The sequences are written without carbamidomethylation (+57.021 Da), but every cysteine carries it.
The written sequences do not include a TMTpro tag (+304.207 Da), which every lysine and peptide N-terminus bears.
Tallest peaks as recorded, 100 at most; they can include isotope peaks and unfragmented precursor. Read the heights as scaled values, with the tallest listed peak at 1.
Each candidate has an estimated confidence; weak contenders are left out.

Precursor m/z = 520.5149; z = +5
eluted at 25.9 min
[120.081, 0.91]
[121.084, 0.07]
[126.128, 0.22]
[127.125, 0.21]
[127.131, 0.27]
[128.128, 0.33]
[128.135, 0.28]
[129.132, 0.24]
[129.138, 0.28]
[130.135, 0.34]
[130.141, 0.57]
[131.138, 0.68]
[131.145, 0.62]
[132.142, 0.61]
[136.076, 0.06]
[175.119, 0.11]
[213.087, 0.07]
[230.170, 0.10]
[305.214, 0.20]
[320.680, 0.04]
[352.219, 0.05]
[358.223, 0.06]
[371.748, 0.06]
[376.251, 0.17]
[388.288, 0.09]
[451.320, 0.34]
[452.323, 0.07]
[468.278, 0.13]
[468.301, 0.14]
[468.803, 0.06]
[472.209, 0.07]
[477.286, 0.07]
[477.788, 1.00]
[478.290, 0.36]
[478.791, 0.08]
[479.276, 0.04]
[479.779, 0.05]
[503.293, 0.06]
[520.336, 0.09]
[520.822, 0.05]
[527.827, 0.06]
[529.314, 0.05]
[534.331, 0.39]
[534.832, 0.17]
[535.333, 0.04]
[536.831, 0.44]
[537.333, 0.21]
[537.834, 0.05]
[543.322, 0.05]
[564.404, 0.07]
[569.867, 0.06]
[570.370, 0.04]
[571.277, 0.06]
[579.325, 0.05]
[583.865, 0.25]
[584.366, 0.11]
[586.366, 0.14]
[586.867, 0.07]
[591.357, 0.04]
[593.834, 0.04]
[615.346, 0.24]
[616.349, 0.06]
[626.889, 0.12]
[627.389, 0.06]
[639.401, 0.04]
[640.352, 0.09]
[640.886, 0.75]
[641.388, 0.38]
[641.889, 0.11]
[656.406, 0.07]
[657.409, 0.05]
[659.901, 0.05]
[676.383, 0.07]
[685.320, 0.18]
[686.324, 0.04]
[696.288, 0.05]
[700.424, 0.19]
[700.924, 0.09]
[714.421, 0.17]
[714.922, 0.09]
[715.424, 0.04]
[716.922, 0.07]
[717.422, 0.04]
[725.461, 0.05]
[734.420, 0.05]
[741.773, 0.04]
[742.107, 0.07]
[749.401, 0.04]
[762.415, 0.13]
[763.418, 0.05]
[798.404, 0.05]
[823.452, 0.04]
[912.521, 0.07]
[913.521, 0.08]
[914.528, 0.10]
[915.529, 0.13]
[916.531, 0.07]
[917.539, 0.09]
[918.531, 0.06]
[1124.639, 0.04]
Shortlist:
1. APIRPDIVNFVHTNLRK | 98%
Precursor mass error: -1.3 ppm
Matched intensity: 76%
Backbone bonds with an ion: 10 of 16
Species: Mus musculus
Neutral mass: 2597.538 Da
Residues whose order the peaks leave open: P2-R4, P5-D6, T13-R16
Identified fragments: 120.08 F immonium, 121.08 F immonium 13C, 126.13 reporter ion, 127.13 reporter ion, 127.13 reporter ion, 128.13 reporter ion, 128.14 reporter ion, 129.13 reporter ion, 129.14 reporter ion, 130.14 reporter ion, 130.14 reporter ion, 131.14 reporter ion, 131.15 reporter ion, 132.14 reporter ion, 213.09 int(PD), 305.21 cleaved tag, 358.22 y6(3+), 371.75 b4(2+), 376.25 b1, 451.32 y1, 452.32 y1 13C, 468.30 y5(2+), 468.80 y5(2+) 13C, 477.79 b6(2+), 478.29 b6(2+) 13C, 478.79 b6(2+) 13C2, 527.83 y6-H2O(2+), 534.33 b7(2+), 534.83 b7(2+) 13C, 535.33 b7(2+) 13C2, 536.83 y6(2+), 537.33 y6(2+) 13C, 537.83 y6(2+) 13C2, 579.33 int(PIRPD), 583.87 b8(2+), 584.37 b8(2+) 13C, 586.37 y7(2+), 586.87 y7(2+) 13C, 640.89 b9(2+), 641.39 b9(2+) 13C, 641.89 b9(2+) 13C2, 659.90 y8(2+), 714.42 b10(2+), 714.92 b10(2+) 13C, 715.42 b10(2+) 13C2, 716.92 y9(2+), 717.42 y9(2+) 13C, 725.46 b4-NH3, 741.77 y16(3+), 742.11 y16(3+) 13C
Likely co-fragmented peptide: YFFINVCHR/3 at m/z 520.61, with 175.12 y1, 472.21 y3, 571.28 y4, 615.35 b2, 685.32 y5, 762.42 b3, 798.40 y6

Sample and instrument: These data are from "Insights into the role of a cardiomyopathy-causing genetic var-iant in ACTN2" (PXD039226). This sample is of Mus musculus origin. Experimental condition: strain: C57BL/6J; material: embryonic heart ventricle; time: embryonic day 15.5; multiplexed genotypes: wild type and homozygous Actn2 p.Met228Thr (6 each). Protein cleavage by trypsin. Which instrument? Q Exactive HF.